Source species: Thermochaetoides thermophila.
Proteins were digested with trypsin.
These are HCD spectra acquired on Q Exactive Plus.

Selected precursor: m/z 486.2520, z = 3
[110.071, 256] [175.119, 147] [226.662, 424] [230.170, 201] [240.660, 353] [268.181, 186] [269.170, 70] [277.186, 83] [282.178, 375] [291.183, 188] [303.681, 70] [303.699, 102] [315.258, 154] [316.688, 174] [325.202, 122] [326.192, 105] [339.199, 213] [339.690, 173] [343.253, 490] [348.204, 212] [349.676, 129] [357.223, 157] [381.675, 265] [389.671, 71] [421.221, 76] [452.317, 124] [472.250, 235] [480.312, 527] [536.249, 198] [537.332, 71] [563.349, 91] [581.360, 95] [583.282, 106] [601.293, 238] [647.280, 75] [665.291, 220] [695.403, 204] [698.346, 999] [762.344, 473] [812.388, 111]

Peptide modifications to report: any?
Yes, the peptide has a TMT 6/10/11-plex tag on the N-terminus and oxidation on M8.

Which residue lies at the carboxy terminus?
That is arginine (R).

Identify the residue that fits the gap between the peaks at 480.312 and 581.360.
Measured gap 101.048 versus residue mass 101.048: a match to threonine (T).

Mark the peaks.
175.119  y1
421.221  y3
536.249  y4
665.291  y5
762.344  y6
381.675  y6++
343.253  b1
480.312  b2
240.660  b2++
581.360  b3
291.183  b3++
695.403  b4
348.204  b4++
357.223  y3-CH4SO
472.250  y4-CH4SO
601.293  y5-CH4SO
647.280  y5-H2O
698.346  y6-CH4SO
349.676  y6-CH4SO++
812.388  y7-CH4SO
563.349  b3-H2O
282.178  b3-H2O++
339.199  b4-H2O++
339.690  b4-NH3++
583.282  b8-H2O++
315.258  a1
452.317  a2
110.071  Imm-H
230.170  whole tag

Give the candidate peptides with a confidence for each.
(+229.16)-LHTNPEDM(+15.99)VR
Match confidence: 0.99
Lower-ranked matches: none

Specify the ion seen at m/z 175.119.
You are looking at y1 at m/z 175.119, which corresponds to the last residue (R), charge 1+.